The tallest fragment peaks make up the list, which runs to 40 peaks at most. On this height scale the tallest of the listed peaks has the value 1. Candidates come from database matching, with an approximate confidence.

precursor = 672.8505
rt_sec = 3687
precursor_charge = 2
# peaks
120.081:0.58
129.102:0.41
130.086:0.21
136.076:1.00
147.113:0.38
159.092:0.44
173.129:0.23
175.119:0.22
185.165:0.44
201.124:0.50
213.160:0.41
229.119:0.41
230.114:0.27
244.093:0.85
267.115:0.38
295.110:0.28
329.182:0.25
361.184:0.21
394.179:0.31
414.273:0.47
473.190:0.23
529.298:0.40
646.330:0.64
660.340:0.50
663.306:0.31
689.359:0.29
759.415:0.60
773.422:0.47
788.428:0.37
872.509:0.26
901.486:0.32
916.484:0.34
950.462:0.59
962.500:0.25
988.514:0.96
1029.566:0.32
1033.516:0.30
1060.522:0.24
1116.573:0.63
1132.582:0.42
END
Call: VEDEILWVGER (very likely, 90%)
Modifications: none
Formula: C60H93N15O20
Share of listed intensity explained: 25%
Bonds covered: 6 of 10
Organism: Mus musculus
Specificity: one end was not made by the enzyme
Assigned peaks:
Imm-W: 159.092
y1: 175.119
a2: 201.124
b2: 229.119
y3: 361.184
b4: 473.190
y5: 646.330
y6: 759.415
y7: 872.509
y9: 1116.573

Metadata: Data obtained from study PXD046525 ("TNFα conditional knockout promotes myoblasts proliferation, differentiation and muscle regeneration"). Sample from Mus musculus. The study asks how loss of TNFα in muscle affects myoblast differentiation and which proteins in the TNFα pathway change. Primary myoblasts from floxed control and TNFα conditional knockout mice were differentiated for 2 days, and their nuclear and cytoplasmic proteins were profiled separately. The sample: material: primary myoblasts; genotype: floxed control (Tnf flox); time: 2 days differentiation; extract: nuclear protein fraction. Enzyme used for proteolysis: trypsin. For these measurements the instrument was Orbitrap Exploris 480 and fragmentation was done by HCD.